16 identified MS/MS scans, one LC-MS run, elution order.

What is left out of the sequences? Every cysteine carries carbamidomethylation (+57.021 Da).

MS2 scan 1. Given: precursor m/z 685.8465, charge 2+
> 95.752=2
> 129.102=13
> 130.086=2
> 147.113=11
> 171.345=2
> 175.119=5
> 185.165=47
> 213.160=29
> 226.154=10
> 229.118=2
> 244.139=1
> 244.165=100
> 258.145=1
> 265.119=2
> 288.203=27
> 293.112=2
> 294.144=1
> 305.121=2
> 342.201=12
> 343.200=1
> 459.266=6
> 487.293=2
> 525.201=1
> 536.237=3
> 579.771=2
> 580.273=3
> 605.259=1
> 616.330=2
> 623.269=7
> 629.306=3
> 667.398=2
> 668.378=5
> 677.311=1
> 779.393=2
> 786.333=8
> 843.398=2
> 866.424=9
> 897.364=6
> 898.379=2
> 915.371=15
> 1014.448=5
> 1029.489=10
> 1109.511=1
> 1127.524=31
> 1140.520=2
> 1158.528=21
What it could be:
- IVEYSYEKDPK [secure]
Labelled peaks: y2 (244.165); a2 (185.165); b9 (1127.524); b2 (213.160); y9 (1158.528); y1-H2O (129.102); b3 (342.201); y1 (147.113); y2-H2O (226.154); y8 (1029.489); y7 (866.424); internal YEKD (536.237); y10^2+ (629.306); internal VE (229.118); internal EY-CO (265.119); y9-H2O (1140.520); y6 (779.393); y4 (487.293); y1-NH3 (130.086); y9^2+ (579.771); y5 (616.330); internal EY (293.112); internal EK (258.145); b9-H2O (1109.511)

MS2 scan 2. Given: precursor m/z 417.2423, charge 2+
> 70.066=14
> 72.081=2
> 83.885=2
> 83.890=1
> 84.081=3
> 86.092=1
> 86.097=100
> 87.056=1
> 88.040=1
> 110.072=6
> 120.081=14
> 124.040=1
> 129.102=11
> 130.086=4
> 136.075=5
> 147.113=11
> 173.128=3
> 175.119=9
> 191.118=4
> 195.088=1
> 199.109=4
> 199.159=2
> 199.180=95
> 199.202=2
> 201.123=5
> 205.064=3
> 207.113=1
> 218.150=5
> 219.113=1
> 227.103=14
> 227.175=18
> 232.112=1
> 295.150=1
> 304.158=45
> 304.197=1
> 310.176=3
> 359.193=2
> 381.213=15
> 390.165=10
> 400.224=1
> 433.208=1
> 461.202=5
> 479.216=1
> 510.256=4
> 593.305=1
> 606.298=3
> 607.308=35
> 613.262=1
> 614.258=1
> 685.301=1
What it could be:
- LIPEYAK [secure]
Labelled peaks: imm. L/I (86.097); a2 (199.180); y5^2+ (304.158); y5 (607.308); b2 (227.175); y3 (381.213); imm. P (70.066); internal PE (227.103); y1 (147.113); y1-H2O (129.102); internal PEY (390.165); y2-NH3 (201.123); imm. Y (136.075); internal PEYA (461.202); y2 (218.150); internal PE-CO (199.109); y1-NH3 (130.086); y4 (510.256); imm. K-NH3 (84.081); y5-H2O^2+ (295.150)

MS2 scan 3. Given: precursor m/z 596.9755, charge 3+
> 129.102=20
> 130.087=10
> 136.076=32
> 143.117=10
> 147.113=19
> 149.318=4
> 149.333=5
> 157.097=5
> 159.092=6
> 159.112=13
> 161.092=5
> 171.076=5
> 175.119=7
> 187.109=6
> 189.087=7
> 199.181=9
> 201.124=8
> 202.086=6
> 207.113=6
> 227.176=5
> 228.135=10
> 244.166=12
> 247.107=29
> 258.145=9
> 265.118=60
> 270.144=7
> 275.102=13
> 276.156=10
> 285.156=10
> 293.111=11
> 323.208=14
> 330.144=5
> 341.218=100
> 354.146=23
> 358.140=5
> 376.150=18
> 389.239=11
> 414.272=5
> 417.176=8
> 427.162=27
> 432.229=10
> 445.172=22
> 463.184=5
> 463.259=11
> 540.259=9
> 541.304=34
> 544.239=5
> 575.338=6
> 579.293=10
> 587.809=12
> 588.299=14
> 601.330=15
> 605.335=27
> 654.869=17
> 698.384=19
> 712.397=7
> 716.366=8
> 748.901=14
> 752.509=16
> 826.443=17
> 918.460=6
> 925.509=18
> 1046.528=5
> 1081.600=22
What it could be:
- EYTSVQGVVNHSVLEK [secure]
Labelled peaks: a2 (265.118); y10^2+ (541.304); imm. Y (136.076); y11^2+ (605.335); y10 (1081.600); y1-H2O (129.102); y13^2+ (698.384); y1 (147.113); y8 (925.509); b3-H2O (376.150); y12^2+ (654.869); y7 (826.443); y14^2+ (748.901); internal SV-CO (159.112); b2-H2O (275.102); b2 (293.111); y3 (389.239); y8^2+ (463.259); y1-NH3 (130.087); y2 (276.156); internal VQ (228.135); internal VQG (285.156); y2-H2O (258.145); internal TS (189.087); y6 (712.397); y5 (575.338); internal SV (187.109); internal GV (157.097); internal TS-CO (161.092); b4-H2O (463.184); internal TS-H2O (171.076)

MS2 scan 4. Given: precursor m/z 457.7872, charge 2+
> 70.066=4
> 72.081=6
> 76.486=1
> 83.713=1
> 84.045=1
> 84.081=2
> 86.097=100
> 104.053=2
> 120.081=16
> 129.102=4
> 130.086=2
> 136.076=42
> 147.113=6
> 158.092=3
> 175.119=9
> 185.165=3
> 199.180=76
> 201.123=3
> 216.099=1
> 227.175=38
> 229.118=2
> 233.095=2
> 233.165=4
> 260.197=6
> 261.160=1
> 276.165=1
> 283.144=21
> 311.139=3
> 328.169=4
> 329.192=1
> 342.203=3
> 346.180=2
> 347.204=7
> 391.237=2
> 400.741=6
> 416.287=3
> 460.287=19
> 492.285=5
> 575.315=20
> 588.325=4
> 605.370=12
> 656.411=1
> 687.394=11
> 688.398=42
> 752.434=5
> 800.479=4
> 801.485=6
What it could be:
- LLLDIATR [probable]
Labelled peaks: imm. L/I (86.097); a2 (199.180); y6 (688.398); b2 (227.175); y5 (575.315); y4 (460.287); y1 (175.119); y3 (347.204); y7 (801.485); internal LLD (342.203); internal LD-CO (201.123); y1-NH3 (158.092); internal LD (229.118); y3-H2O (329.192); y2 (276.165)
Apparently also in the isolation window: YFLTMIK (2+, m/z 458.25): y1 (147.113); y2 (260.197); b2 (311.139); y3 (391.237); y4 (492.285); y5 (605.370); y6 (752.434)

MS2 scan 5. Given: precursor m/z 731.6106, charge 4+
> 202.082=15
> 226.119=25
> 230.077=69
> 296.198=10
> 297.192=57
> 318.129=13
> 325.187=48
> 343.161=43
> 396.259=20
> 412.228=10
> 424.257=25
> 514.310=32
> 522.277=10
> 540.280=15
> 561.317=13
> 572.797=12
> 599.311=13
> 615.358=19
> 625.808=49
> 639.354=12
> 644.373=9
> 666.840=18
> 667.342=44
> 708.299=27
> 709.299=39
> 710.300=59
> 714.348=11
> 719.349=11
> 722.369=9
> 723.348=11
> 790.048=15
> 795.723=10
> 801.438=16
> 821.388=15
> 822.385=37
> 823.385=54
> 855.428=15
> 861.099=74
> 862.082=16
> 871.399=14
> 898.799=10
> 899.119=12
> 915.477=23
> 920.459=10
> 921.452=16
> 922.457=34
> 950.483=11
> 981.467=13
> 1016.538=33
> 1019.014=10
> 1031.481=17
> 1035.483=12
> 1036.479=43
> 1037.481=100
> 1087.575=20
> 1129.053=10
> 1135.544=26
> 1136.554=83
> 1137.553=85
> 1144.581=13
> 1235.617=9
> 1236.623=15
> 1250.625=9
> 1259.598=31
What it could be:
- NDLPVQGYHGVQGLWDTQNWTPNKR [secure]
Labelled peaks: y22^3+ (861.099); b2 (230.077); internal PVQ (325.187); b6 (667.342); b3 (343.161); y4 (514.310); y10 (1259.598); y7 (915.477); y5 (615.358); y6 (801.438); a2 (202.082); y9 (1144.581); y9^2+ (572.797); y11^2+ (723.348); y11-H2O^2+ (714.348); y16^2+ (950.483); y17^2+ (1019.014); y19^2+ (1129.053); y20^3+ (795.723); y23^3+ (898.799); y8^2+ (522.277)

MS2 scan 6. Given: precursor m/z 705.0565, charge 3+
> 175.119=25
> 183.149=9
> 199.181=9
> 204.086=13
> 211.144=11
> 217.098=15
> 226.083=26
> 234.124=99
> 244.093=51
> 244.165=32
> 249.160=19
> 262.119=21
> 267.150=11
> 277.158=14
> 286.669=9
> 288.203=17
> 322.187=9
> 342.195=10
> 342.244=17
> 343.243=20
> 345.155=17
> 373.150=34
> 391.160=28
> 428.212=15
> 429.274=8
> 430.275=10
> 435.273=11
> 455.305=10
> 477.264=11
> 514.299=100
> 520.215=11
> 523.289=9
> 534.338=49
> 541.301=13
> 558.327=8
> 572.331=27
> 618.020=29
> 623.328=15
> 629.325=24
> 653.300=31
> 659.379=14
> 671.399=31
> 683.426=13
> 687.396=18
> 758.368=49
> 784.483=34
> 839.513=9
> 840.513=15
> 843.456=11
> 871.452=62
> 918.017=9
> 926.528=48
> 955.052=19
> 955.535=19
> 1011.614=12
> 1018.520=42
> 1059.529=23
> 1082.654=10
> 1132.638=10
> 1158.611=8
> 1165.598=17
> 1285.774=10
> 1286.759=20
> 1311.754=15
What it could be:
- NFPSDKITQANILVHIFR [secure]
Labelled peaks: a2 (234.124); y16^2+ (926.528); y6 (784.483); y5 (671.399); y16^3+ (618.020); y4 (572.331); y1 (175.119); b2 (262.119); y11 (1311.754); internal PSDK (428.212); internal PSDKI (541.301); y8 (1011.614); y3 (435.273); y9 (1082.654); y2 (322.187); y4^2+ (286.669); y16-NH3^2+ (918.017)

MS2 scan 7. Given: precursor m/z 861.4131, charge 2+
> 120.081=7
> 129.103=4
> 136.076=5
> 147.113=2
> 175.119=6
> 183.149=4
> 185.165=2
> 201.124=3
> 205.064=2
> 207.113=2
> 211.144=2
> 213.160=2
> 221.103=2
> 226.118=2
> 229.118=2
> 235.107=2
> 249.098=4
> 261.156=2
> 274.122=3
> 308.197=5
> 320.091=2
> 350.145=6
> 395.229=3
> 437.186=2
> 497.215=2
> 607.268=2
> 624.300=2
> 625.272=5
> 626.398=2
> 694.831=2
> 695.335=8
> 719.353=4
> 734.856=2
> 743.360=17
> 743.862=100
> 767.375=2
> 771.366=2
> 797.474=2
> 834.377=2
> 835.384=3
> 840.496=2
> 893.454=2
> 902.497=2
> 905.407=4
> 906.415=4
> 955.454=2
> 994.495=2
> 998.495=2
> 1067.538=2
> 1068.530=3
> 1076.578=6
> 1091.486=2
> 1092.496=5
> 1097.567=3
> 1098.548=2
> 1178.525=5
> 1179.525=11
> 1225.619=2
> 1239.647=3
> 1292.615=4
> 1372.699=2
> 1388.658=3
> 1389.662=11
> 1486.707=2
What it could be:
- (pyro)-QHTFQVNLFTDFNK [probable]
Labelled peaks: imm. F (120.081); b3 (350.145); b5 (625.272); b2 (249.098); y1-H2O (129.103); y9 (1097.567); y8 (998.495); y1 (147.113); y10 (1225.619); a2 (221.103); y2 (261.156); b5-H2O (607.268); y6 (771.366); b9 (1098.548); b4 (497.215); y5 (624.300); y11 (1372.699)

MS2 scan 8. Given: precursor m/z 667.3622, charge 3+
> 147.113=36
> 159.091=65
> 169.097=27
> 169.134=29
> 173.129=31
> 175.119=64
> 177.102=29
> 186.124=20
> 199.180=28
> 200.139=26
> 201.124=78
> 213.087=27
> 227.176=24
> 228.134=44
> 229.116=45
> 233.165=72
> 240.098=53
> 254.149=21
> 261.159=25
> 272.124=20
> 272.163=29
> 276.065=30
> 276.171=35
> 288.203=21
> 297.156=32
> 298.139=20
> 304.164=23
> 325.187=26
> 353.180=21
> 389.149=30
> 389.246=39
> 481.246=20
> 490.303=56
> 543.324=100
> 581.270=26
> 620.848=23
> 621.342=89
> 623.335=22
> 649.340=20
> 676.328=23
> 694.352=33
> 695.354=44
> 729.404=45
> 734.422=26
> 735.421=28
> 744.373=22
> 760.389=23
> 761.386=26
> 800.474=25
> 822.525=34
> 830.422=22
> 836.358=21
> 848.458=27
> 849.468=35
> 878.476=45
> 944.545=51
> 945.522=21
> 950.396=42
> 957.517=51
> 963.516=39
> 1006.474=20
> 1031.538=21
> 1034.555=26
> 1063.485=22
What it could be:
- FLDGVEVPAQGSGLIQIEK [probable]
Labelled peaks: a2 (233.165); y9 (944.545); y3 (389.246); y1 (147.113); b2 (261.159); y12^2+ (620.848); b7 (760.389)

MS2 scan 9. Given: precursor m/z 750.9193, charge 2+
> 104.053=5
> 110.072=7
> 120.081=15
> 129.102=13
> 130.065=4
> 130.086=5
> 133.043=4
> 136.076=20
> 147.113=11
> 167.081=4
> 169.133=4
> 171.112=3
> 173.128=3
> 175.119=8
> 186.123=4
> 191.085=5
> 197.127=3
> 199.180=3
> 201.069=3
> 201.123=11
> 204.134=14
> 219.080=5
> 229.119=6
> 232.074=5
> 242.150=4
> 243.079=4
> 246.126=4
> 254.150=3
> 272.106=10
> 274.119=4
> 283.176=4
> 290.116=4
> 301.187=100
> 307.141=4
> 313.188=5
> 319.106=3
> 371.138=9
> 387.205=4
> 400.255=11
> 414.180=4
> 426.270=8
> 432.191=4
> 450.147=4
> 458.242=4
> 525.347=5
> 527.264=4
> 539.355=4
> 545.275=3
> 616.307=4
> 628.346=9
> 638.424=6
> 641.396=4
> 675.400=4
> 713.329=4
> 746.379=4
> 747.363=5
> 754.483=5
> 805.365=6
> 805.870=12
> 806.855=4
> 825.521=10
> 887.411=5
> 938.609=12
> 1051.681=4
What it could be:
- MSACLLALQLVPGK [secure]
Labelled peaks: y3 (301.187); y2 (204.134); y1-H2O (129.102); y9 (938.609); y4 (400.255); y1 (147.113); y8 (825.521); b3-H2O (272.106); internal LALQ (426.270); internal AC (232.074); a2 (191.085); imm. M (104.053); y1-NH3 (130.086); b2 (219.080); y7 (754.483); internal ALQ (313.188); y10 (1051.681); internal SACL (432.191); y6 (641.396); imm. C(cam) (133.043); b3 (290.116); y2-H2O (186.123); b4 (450.147); internal ACLL (458.242); y3-H2O (283.176); internal CLL (387.205); internal VP-CO (169.133); internal LQ (242.150); b2-H2O (201.069); internal VP (197.127); internal VPG (254.150); internal SAC (319.106)

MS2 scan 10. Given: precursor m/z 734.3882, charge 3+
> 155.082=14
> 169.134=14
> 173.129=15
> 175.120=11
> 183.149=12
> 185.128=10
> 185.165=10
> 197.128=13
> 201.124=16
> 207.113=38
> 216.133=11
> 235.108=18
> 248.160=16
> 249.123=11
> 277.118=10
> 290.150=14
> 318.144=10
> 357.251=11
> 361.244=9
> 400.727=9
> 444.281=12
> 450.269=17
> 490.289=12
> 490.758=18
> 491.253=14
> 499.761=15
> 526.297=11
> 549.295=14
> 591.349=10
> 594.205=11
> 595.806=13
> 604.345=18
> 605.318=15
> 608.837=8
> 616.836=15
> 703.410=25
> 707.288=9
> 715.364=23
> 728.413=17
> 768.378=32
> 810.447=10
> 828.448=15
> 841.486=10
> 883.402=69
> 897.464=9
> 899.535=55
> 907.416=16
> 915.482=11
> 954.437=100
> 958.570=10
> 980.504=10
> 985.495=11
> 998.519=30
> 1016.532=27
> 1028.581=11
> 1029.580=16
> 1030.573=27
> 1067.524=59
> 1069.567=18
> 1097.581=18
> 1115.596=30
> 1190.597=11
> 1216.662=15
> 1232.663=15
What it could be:
- VMQNWLNVPGYPVVTVTQR [probable]
Labelled peaks: y8 (899.535); y6 (703.410); y5 (604.345); y8^2+ (450.269); y11 (1216.662); y1 (175.120); b8 (985.495); y11^2+ (608.837)

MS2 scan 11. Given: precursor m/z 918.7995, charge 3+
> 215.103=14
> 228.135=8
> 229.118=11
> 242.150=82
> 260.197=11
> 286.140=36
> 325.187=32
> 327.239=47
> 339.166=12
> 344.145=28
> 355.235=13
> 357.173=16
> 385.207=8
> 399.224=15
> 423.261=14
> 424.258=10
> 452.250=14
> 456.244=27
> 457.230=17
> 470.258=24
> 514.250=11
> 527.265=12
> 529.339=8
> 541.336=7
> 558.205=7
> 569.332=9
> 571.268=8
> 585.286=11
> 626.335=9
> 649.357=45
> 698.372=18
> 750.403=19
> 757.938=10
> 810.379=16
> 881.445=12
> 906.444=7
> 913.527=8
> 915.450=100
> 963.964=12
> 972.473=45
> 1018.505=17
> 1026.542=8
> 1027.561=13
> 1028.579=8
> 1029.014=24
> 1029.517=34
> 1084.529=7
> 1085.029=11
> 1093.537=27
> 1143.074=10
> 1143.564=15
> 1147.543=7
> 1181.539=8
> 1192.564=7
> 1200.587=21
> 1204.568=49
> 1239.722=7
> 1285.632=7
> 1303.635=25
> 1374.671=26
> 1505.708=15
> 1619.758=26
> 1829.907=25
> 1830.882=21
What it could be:
- ALGIDVELNPINMAVGEHMTPEYLK [secure]
Labelled peaks: y16^2+ (915.450); b3 (242.150); y10 (1204.568); a4 (327.239); y5 (649.357); y17^2+ (972.473); internal GID (286.140); y18^2+ M+1 (1029.517); internal LNP (325.187); internal DVE (344.145); y19^2+ (1093.537); internal VELN (456.244); y12 (1374.671); y14 (1619.758); y16 (1829.907); y11 (1303.635); y18^2+ (1029.014); b5 (470.258); y21^2+ (1200.587); y6 (750.403); b7 (698.372); y8 (1018.505); internal IDVE (457.230); y14^2+ (810.379); y13 (1505.708); internal LGID (399.224); b5-H2O (452.250); y3 (423.261); internal DV (215.103); b4 (355.235); y7 (881.445); y17-NH3^2+ (963.964); internal PINMA (527.265); internal ID (229.118); y19-NH3^2+ (1085.029); y2 (260.197); y20^2+ (1143.074); internal PINMAV (626.335); b6 (569.332); internal GIDV (385.207); internal LN (228.135); y16-H2O^2+ (906.444); y23^2+ (1285.632); y9 (1147.543); a6 (541.336); y19-H2O^2+ (1084.529)

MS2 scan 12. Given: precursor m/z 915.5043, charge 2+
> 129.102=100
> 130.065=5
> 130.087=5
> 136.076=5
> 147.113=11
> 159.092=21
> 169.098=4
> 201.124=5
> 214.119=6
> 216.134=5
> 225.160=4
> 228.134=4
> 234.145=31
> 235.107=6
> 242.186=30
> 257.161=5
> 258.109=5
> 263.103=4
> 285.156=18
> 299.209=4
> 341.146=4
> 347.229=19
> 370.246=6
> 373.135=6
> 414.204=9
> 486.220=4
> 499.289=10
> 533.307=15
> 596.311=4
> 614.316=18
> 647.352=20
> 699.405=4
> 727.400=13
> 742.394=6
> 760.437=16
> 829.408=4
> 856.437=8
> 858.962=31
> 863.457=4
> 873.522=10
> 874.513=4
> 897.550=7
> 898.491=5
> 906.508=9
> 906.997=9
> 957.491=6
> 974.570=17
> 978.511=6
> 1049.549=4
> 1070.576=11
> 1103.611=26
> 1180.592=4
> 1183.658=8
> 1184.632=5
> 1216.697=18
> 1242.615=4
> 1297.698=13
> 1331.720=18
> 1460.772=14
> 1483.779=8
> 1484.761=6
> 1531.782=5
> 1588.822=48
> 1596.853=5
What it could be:
- LKGAEDIETLLNWLSK [secure]
Labelled peaks: y1-H2O (129.102); y14 (1588.822); y2 (234.145); y15^2+ (858.962); b2 (242.186); y9 (1103.611); imm. W (159.092); y5 (647.352); y3 (347.229); y11 (1331.720); b6 (614.316); y10 (1216.697); y8 (974.570); y6 (760.437); y4 (533.307); y12 (1460.772); b7 (727.400); b12 (1297.698); b10 (1070.576); y1 (147.113); y7 (873.522); b5 (499.289); prec-H2O^2+ (906.508); prec-NH3^2+ (906.997); b13 (1483.779); b11 (1183.658); b8 (856.437); b9 (957.491); internal GAED (373.135); b4 (370.246); b13^2+ (742.394); y1-NH3 (130.087); internal GAE (258.109); b14 (1596.853); internal LS (201.124); y2-H2O (216.134); internal KGA (257.161); b2-NH3 (225.160); b3 (299.209); b6-H2O (596.311); internal LN (228.134); a7 (699.405)

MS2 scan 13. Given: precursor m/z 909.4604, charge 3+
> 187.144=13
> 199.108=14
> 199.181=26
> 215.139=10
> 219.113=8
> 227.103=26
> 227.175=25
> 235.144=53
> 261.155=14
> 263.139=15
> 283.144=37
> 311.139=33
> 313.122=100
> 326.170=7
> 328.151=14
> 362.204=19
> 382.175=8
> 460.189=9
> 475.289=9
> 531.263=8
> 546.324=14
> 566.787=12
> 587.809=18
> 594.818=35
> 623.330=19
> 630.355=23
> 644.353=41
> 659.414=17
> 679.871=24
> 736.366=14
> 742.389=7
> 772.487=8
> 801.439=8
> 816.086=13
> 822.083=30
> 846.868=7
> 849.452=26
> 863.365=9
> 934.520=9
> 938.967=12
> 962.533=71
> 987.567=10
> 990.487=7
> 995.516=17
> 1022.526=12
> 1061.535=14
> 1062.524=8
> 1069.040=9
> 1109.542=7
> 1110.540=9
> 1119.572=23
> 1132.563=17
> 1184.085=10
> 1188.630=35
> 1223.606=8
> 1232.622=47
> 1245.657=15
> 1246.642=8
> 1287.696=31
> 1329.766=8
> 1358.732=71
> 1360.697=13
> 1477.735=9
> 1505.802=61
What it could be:
- YVPETFLCDLKDEESQILALTGGK [secure]
Labelled peaks: a2 (235.144); y22^2+ (1232.622); y22^3+ (822.083); y20^2+ (1119.572); y12^2+ (623.330); y4 (362.204); y7 (659.414); y18^2+ (995.516); y12 (1245.657); b2 (263.139); y6 (546.324); internal PET (328.151); y3 (261.155); y13 (1360.697); y17^2+ (938.967); y21^2+ (1184.085); y10 (987.567); y19^2+ (1069.040); y5 (475.289); y8 (772.487); y22-H2O^2+ (1223.606); y15^2+ (801.439); internal VPE (326.170)

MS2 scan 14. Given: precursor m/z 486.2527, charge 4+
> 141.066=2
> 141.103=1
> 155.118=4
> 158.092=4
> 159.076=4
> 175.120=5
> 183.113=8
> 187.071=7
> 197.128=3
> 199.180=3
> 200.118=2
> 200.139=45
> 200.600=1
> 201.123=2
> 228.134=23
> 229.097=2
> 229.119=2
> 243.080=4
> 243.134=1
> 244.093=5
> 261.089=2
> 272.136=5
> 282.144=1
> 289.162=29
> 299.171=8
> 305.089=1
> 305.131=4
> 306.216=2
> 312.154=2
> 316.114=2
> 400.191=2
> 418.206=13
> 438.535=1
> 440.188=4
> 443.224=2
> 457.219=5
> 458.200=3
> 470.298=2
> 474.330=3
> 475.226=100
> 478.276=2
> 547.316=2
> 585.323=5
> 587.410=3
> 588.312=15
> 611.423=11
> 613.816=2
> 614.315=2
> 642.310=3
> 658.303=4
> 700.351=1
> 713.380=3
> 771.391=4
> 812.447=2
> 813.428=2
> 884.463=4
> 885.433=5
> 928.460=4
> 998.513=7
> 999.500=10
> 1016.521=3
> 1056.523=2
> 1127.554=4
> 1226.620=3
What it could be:
- NLADEVKDLLDQIGEGGR [secure]
Labelled peaks: y5 (475.226); a2 (200.139); y3 (289.162); b2 (228.134); y6 (588.312); y4 (418.206); b3 (299.171); internal AD (187.071); b9 (998.513); y1 (175.120); y3-NH3 (272.136); y5-H2O (457.219); internal DQ (244.093); b8 (885.433); internal AD-CO (159.076); y1-NH3 (158.092); y5-NH3 (458.200); b11 (1226.620); b6 (642.310); internal EV-CO (201.123); internal ADE (316.114); b8^2+ (443.224); internal EV (229.119); a6 (614.315); y4-H2O (400.191); b11^2+ (613.816); internal KDLL (470.298); y4-H2O^2+ (200.600); b3-NH3 (282.144)

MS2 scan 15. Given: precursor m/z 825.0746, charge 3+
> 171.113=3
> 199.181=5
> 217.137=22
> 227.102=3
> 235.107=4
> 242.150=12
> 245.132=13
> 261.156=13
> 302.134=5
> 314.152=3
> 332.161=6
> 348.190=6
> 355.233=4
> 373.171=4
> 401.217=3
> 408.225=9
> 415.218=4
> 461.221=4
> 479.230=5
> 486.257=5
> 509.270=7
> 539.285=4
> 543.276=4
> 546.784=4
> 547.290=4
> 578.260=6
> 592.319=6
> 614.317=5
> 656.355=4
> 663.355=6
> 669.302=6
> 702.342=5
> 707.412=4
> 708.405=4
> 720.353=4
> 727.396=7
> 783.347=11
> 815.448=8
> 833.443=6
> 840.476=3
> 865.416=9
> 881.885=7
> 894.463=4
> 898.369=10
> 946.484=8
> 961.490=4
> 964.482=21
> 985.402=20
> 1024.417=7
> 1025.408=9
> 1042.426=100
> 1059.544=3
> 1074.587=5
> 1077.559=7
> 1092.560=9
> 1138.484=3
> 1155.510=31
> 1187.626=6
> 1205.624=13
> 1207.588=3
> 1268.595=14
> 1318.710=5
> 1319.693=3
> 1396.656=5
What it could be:
- LMSFLASDVLQLIGSDNCTFNK [secure]
Labelled peaks: y9 (1042.426); y10 (1155.510); a2 (217.137); b9 (964.482); y8 (985.402); y11 (1268.595); y2 (261.156); b11 (1205.624); b2 (245.132); internal LQ (242.150); y6 (783.347); y7 (898.369); y9-NH3 (1025.408); y3 (408.225); b8 (865.416); y4 (509.270); y9-H2O (1024.417); b10 (1077.559); internal SFL (348.190); b5 (592.319); b3 (332.161); y5 (669.302); b6 (663.355); y10^2+ (578.260); b11-H2O (1187.626); b12 (1318.710); y12 (1396.656); b4 (479.230); internal SDV (302.134); b4-H2O (461.221); internal SDVL (415.218); internal LQL (355.233); internal SF (235.107); internal ASDV (373.171); y10-NH3 (1138.484); b3-H2O (314.152); b10-H2O (1059.544); internal IG (171.113)

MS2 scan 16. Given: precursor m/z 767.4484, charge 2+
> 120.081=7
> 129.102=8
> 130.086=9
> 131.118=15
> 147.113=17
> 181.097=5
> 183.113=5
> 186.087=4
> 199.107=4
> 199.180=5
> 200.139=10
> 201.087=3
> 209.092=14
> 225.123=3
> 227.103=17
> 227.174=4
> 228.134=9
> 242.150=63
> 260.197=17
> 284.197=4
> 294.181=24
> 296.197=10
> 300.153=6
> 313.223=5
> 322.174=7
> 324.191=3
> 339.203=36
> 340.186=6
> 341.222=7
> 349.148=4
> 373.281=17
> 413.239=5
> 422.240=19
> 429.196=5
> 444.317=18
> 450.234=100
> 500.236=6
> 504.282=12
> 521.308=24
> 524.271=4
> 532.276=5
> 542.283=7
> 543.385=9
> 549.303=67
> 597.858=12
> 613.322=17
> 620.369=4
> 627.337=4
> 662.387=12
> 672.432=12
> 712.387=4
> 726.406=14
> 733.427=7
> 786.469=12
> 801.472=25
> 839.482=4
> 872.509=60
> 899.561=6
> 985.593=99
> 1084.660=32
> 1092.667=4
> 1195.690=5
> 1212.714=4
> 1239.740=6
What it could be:
- (pyro)-QPIQVLAEEVALLK [secure]
Labelled peaks: b4 (450.234); y9 (985.593); b5 (549.303); internal IQ (242.150); y8 (872.509); internal PIQ (339.203); y10 (1084.660); y7 (801.472); a5 (521.308); a3 (294.181); a4 (422.240); y4 (444.317); y1 (147.113); y2 (260.197); y3 (373.281); b2 (209.092); y6 (672.432); y11-H2O^2+ (597.858); b6 (662.387); internal QV-CO (200.139); internal QV (228.134); y1-NH3 (130.086); y5 (543.385); y1-H2O (129.102); b3 (322.174); b7 (733.427); internal EVA (300.153); y11-NH3 (1195.690); b5-NH3 (532.276); internal AEEV (429.196); internal LL-CO (199.180); internal VLAE (413.239); a2 (181.097); internal LL (227.174); internal VLA (284.197); y11 (1212.714); internal AE (201.087)

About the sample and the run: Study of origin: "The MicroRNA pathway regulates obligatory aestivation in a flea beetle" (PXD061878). The sample was obtained from Psylliodes chrysocephalus. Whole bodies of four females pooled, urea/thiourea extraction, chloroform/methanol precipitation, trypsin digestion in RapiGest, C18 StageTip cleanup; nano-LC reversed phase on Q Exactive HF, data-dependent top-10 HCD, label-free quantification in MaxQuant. Sample details: material: whole body, adult females (pool of 4). The digesting enzyme was trypsin. Fragmentation by HCD.